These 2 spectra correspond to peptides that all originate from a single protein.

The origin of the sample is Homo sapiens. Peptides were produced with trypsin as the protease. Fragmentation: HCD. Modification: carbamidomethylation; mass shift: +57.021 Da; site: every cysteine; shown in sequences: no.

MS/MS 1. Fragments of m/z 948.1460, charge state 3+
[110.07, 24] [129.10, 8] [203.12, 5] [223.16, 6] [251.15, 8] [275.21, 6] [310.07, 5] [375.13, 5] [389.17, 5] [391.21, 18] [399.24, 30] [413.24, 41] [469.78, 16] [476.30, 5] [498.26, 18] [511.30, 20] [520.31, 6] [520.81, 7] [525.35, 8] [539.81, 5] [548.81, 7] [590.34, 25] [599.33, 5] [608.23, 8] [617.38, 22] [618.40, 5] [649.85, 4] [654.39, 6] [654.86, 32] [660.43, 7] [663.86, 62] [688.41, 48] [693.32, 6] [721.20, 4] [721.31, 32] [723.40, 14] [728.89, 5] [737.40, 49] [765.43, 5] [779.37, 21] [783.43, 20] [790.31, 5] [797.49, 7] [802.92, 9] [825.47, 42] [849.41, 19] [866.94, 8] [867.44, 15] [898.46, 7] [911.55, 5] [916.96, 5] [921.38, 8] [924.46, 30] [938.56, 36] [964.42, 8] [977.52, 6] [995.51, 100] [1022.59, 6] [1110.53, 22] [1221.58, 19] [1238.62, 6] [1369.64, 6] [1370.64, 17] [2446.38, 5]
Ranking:
  SFRILAHLTGTEFMQDPDEEHLKK (confident)
Peak annotations: 275.21 = y2 +KK | 525.35 = y4 +HL | 654.39 = y5 +E | 783.43 = y6 +E | 898.46 = y7 +D | 995.51 = y8 +P | 498.26 = y8²⁺ | 1110.53 = y9 +D | 1238.62 = y10 +Q | 1369.64 = y11 +M | 391.21 = b3 +SFR | 617.38 = b5 +IL | 688.41 = b6 +A | 825.47 = b7 +H | 413.24 = b7²⁺ | 938.56 = b8 +L | 469.78 = b8²⁺ | 520.31 = b9²⁺ +T | 548.81 = b10²⁺ +G | 599.33 = b11²⁺ +T | 663.86 = b12²⁺ +E | 737.40 = b13²⁺ +F | 802.92 = b14²⁺ +M | 866.94 = b15²⁺ +Q | 924.46 = b16²⁺ +D | 129.10 = y1-H2O | 765.43 = y6-H2O | 977.52 = y8-H2O | 1221.58 = y10-NH3 | 1022.59 = b9-NH3 | 511.30 = b9-H2O²⁺ | 539.81 = b10-H2O²⁺ | 590.34 = b11-H2O²⁺ | 654.86 = b12-H2O²⁺ | 728.89 = b13-NH3²⁺ | 223.16 = HL-CO internal | 251.15 = HL internal | 375.13 = MQD internal | 389.17 = TGTE internal | 608.23 = PDEEH internal | 721.31 = PDEEHL internal | 110.07 = immonium H | 520.81 = b9²⁺+i | 867.44 = b15²⁺+i

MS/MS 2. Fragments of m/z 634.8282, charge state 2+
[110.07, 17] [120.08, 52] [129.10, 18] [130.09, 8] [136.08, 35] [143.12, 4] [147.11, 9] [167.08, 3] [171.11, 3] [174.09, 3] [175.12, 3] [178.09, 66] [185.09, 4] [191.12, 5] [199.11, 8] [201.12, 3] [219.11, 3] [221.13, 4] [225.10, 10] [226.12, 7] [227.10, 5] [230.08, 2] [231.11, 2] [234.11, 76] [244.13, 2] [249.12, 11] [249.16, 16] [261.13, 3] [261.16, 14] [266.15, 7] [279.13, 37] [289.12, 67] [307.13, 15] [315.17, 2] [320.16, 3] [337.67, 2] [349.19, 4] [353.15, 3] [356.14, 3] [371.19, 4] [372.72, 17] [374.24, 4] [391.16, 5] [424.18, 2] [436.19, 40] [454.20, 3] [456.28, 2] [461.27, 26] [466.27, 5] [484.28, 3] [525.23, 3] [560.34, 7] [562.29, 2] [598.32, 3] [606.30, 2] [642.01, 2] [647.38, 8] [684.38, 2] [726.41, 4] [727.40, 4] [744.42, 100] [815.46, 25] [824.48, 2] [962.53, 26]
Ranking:
  [Acetyl]-YTFAPSVSLNK (confident)
Peak annotations: 147.11 = y1 +K | 261.16 = y2 +N | 374.24 = y3 +L | 461.27 = y4 +S | 560.34 = y5 +V | 647.38 = y6 +S | 744.42 = y7 +P | 372.72 = y7²⁺ | 815.46 = y8 +A | 962.53 = y9 +F | 307.13 = b2 +[Acetyl]-YT | 454.20 = b3 +F | 525.23 = b4 +A | 129.10 = y1-H2O | 130.09 = y1-NH3 | 244.13 = y2-NH3 | 726.41 = y7-H2O | 727.40 = y7-NH3 | 289.12 = b2-H2O | 436.19 = b3-H2O | 178.09 = a1 | 279.13 = a2 | 167.08 = PS-H2O internal | 185.09 = PS internal | 191.12 = FA-CO internal | 201.12 = SL internal | 219.11 = FA internal | 221.13 = TF-CO internal | 231.11 = TF-H2O internal | 249.12 = TF internal | 315.17 = SLN internal | 320.16 = TFA internal | 371.19 = PSVS internal | 484.28 = PSVSL internal | 598.32 = PSVSLN internal | 120.08 = immonium F | 136.08 = immonium Y

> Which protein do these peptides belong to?
PDZ and LIM domain protein 7 (PDLIM7, Q9NR12).

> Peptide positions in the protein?
YTFAPSVSLNK (104-114), SFRILAHLTGTEFMQDPDEEHLKK (166-189).

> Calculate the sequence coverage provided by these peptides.
The covered part amounts to 35 of 457 residues (8%).